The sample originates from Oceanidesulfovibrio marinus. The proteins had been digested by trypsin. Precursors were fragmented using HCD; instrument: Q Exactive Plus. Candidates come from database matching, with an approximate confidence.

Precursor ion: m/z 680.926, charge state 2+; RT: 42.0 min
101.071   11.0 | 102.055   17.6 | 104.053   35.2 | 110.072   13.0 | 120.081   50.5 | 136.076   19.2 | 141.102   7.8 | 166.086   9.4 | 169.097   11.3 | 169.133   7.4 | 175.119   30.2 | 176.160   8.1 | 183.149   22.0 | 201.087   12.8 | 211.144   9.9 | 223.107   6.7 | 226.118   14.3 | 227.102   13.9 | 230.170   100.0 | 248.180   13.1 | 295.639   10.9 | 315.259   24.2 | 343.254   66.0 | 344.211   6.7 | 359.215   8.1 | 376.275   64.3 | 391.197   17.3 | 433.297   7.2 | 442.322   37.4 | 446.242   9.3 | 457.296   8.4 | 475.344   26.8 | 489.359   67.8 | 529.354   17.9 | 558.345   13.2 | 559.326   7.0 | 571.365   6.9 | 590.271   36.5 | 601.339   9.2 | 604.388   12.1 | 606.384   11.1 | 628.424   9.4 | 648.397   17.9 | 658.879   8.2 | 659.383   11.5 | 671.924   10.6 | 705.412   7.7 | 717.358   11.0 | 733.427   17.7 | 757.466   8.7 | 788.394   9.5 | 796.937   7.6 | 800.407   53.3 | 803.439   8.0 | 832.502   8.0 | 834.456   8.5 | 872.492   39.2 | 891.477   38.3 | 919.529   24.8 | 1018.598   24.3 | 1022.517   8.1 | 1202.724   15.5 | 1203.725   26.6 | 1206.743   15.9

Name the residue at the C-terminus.
It is lysine (K).

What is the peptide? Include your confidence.
[+229.1629]-LVSVEDLK[+229.1629] [confident, 99%]

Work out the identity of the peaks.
[(230.17, "intact tag"), (489.36, "y2"), (343.25, "b1"), (376.28, "y1"), (872.49, "b6"), (442.32, "b2"), (919.53, "y6"), (1018.60, "y7"), (315.26, "a1"), (529.35, "b3"), (733.43, "y4"), (102.06, "imm. E"), (604.39, "y3"), (671.92, "precursor-H2O(2+)"), (628.42, "b4"), (757.47, "b5"), (832.50, "y5")]

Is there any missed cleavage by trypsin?
None were missed.

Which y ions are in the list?
y1, y2, y3, y4, y5, y6 and y7.

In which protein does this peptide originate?
GAF domain-containing protein (E8L03_14045, A0ABX6NK19), residues 137 to 144.